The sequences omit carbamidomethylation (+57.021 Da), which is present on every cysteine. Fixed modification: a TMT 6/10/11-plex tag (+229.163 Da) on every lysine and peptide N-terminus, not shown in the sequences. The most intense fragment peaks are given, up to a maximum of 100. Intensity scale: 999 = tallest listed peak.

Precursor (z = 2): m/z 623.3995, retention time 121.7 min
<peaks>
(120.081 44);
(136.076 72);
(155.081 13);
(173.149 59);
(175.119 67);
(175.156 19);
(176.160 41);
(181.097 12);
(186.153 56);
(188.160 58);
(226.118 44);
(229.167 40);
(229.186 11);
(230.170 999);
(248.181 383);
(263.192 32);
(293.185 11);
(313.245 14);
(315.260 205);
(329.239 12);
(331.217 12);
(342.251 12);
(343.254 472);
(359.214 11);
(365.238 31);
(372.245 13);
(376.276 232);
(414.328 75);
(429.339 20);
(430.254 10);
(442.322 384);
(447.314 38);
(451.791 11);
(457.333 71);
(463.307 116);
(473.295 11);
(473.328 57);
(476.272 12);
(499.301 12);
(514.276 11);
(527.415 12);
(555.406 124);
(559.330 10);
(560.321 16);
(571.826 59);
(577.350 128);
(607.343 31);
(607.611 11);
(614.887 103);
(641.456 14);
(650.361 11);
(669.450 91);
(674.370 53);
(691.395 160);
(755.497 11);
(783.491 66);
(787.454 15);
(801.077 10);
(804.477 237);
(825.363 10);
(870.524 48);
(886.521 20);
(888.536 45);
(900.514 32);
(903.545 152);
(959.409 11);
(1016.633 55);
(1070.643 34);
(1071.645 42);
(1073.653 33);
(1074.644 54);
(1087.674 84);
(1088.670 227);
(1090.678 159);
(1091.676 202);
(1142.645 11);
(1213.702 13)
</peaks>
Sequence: LVLNNSK
How sure: 99%
Mods: only the fixed ones | Molecular formula: C50[13C]8H102N12[15N]2O15 | Mass error: -1.1 ppm | Cleavages seen: 6 of 6 | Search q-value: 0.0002 | Taxon: Homo sapiens
Labelled peaks: 376.28 = y1; 463.31 = y2; 577.35 = y3; 691.40 = y4; 804.48 = y5; 903.55 = y6; 343.25 = b1; 442.32 = b2; 555.41 = b3; 669.45 = b4; 783.49 = b5; 870.52 = b6; 560.32 = y3-NH3; 674.37 = y4-NH3; 787.45 = y5-NH3; 886.52 = y6-NH3; 315.26 = a1; 414.33 = a2; 527.42 = a3; 641.46 = a4; 755.50 = a5; 614.89 = precursor-NH3 2+; 230.17 = intact tag

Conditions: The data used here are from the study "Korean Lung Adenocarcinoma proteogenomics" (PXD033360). Source species: Homo sapiens. Sample details: material: lung tissue; clinical group: never-smoker lung adenocarcinoma without EGFR or ALK alteration; extract: tryptic peptides, high-pH reversed-phase fraction, global proteome; fraction: 1. The protease used was trypsin. Instrument: Q Exactive; fragmentation: HCD.